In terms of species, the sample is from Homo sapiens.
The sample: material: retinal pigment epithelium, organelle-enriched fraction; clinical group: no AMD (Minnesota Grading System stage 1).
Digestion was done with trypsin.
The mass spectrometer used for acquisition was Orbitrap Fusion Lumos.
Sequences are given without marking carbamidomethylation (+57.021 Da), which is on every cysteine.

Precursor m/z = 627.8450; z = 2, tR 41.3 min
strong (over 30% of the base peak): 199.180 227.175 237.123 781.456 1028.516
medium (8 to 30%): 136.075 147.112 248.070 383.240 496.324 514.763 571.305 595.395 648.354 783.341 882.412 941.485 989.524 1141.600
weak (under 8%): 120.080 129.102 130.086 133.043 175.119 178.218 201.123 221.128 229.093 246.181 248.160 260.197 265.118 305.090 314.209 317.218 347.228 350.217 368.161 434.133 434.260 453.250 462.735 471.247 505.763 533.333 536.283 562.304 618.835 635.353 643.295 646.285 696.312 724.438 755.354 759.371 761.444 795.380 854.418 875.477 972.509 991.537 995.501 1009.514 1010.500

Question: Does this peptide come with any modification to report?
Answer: Negative.

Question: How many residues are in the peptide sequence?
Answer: 11 residues long.

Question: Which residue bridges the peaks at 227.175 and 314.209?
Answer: The residue matching the gap of 87.034 is serine (S), residue mass 87.032.

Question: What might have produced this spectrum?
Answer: ILSCGEVIHVK (prob. 99%)

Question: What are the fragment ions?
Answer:
y1: 147.112
y2: 246.181
y3: 383.240
y4: 496.324
y5: 595.395
y6: 724.438
y7: 781.456
y8: 941.485
y8^2: 471.247
y9: 1028.516
y9^2: 514.763
y10: 1141.600
y10^2: 571.305
b2: 227.175
b3: 314.209
b7: 759.371
b9: 1009.514
y1-H2O: 129.102
y1-NH3: 130.086
y8-NH3^2: 462.735
y9-H2O: 1010.500
y10-H2O^2: 562.304
a2: 199.180
parent-H2O^2: 618.835
internal-LS: 201.123
internal-SC: 248.070
internal-SCG: 305.090
internal-VIH: 350.217
internal-SCGE: 434.133
imm(C(cam)): 133.043

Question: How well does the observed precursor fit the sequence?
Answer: Since the calculated m/z is 627.8474, the error works out to -3.8 ppm.

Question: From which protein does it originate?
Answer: Inorganic pyrophosphatase 2, mitochondrial (PPA2, Q9H2U2), residues 177 to 187.

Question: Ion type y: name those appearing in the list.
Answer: y1, y2, y3, y4, y5, y6, y7, y8, y9 and y10.